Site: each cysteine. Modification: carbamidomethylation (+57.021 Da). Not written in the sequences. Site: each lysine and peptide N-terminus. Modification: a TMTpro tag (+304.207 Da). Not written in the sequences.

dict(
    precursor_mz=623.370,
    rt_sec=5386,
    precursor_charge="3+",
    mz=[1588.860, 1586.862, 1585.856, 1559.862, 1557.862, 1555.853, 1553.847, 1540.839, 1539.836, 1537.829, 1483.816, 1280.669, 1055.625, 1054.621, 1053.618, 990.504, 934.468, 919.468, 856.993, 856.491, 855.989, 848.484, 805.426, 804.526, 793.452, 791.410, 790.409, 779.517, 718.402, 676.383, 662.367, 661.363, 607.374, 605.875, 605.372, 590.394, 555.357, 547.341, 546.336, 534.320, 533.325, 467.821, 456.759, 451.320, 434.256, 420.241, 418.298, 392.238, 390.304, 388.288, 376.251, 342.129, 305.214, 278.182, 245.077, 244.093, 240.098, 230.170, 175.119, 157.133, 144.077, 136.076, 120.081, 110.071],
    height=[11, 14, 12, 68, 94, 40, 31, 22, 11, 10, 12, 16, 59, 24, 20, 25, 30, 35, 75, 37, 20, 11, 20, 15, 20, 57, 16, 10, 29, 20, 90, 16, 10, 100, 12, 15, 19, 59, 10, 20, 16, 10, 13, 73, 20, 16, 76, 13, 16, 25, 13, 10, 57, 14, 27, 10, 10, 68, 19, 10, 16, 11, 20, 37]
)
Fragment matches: 451.320 y1 +K, 467.821 y5 2+, 434.256 b1 +E, 547.341 b2 +L, 676.383 b3 +E, 805.426 b4 +E, 934.468 b5 +E, 590.394 y2-NH3, 804.526 y4-NH3, 305.214 intact tag
ID: ELEEEITLRK, probability 0.90
Modified residues: only the fixed ones
Molecular formula: C70[13C]14H144N16[15N]4O26
Monoisotopic mass: 1867.0912 Da
Explained intensity: 18%
Backbone bonds with an ion: 6 of 9
Protein's organism: Homo sapiens

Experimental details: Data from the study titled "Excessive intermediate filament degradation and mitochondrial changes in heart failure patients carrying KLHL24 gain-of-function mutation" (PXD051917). organism=Homo sapiens. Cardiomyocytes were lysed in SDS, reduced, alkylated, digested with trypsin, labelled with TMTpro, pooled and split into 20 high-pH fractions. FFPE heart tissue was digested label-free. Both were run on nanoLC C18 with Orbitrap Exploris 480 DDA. Proteolytic enzyme: trypsin. Acquired on Orbitrap Exploris 480 with HCD.